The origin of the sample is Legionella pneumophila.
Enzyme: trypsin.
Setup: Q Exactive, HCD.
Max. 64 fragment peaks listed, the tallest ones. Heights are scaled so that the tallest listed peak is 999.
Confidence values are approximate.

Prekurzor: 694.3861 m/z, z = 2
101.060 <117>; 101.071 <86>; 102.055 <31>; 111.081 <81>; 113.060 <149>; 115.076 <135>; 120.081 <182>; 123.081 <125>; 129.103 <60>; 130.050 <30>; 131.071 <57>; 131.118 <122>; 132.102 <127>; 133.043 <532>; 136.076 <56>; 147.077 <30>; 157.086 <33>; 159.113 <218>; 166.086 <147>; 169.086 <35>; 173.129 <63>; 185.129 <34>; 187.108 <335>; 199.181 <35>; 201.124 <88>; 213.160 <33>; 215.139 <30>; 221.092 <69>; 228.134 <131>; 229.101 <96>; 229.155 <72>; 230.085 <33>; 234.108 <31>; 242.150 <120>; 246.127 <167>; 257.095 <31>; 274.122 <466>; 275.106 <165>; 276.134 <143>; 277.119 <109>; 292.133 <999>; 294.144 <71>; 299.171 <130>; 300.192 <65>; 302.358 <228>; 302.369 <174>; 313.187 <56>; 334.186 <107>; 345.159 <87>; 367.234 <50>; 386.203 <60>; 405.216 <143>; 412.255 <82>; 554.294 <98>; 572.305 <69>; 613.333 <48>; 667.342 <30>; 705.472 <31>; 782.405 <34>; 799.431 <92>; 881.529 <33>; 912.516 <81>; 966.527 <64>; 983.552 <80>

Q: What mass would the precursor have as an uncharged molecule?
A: 1386.758 Da [(m/z − 1.00728) × 2].

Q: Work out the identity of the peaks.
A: 132.102 is y1, 292.133 is y2, 405.216 is y3, 187.108 is b2, 300.192 is b3, 572.305 is b6, 799.431 is b8, 912.516 is b9, 983.552 is b10, 274.122 is y2-H2O, 554.294 is b6-H2O, 782.405 is b8-NH3, 966.527 is b10-NH3, 159.113 is a2, 299.171 is int NAL, 345.159 is int ALC(+57.02), 386.203 is int LSNA, 412.255 is int ALNL, 133.043 is C(cam) immonium

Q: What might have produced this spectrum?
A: SVLSNALNLALC(+57.02)L [99%]

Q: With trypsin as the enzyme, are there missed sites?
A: No.

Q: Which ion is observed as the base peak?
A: m/z 292.133 represents y2, namely the last 2 residues (CL), charge 1+.